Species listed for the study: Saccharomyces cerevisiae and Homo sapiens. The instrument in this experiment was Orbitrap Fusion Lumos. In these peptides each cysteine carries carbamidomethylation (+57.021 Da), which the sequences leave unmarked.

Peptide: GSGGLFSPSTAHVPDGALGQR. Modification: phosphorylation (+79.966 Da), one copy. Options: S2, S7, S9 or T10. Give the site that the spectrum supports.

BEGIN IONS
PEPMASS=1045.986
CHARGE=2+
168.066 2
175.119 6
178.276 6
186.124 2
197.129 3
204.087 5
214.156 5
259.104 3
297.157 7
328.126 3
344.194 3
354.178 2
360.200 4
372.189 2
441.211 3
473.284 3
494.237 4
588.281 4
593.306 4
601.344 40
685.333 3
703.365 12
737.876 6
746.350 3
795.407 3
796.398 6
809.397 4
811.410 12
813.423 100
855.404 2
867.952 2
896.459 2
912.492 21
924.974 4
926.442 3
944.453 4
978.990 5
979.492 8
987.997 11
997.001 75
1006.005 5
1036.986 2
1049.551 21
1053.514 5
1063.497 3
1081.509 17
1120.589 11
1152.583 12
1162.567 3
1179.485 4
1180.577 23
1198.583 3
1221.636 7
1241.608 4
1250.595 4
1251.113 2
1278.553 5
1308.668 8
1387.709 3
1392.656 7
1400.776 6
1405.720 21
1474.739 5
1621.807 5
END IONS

Putting the modification on S7 matches y13 at 1308.668 and y14 at 1405.720; putting it on S9 does not. The fragment evidence, y12 at 1221.636, y13 at 1308.668 and y14 at 1405.720, agrees with S7 but not with T10. Ion evidence (b4 at 259.104 and b5 at 372.189) fits S7, not S2. The site of modification is S7; the peptide is GSGGLFS[+79.9663]PSTAHVPDGALGQR.

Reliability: 99%
Matched peaks:
813.423 → y8
997.001 → prec-98(2+)
601.344 → y6
1180.577 → b13-98
912.492 → y9
1405.720 → y14
1049.551 → y10
1081.509 → b12-98
703.365 → y14(2+)
811.410 → y16-98(2+)
1120.589 → y11
1308.668 → y13
1392.656 → b15-98
1221.636 → y12
175.119 → y1
796.398 → y8-17
737.876 → y15-98(2+)
1474.739 → y15-98
1621.807 → y16-98
1278.553 → b13
593.306 → PSTAHV internal
924.974 → y19-98(2+)
588.281 → b7-98
360.200 → y3
1179.485 → b12
944.453 → b11-98
494.237 → PSTAH internal
344.194 → a5
795.407 → y8-18
685.333 → b8-98
473.284 → y4
259.104 → b4
1387.709 → y14-18
197.129 → VP internal
1036.986 → prec-18(2+)
354.178 → b5-18
896.459 → y18-98(2+)
372.189 → b5
867.952 → y17-98(2+)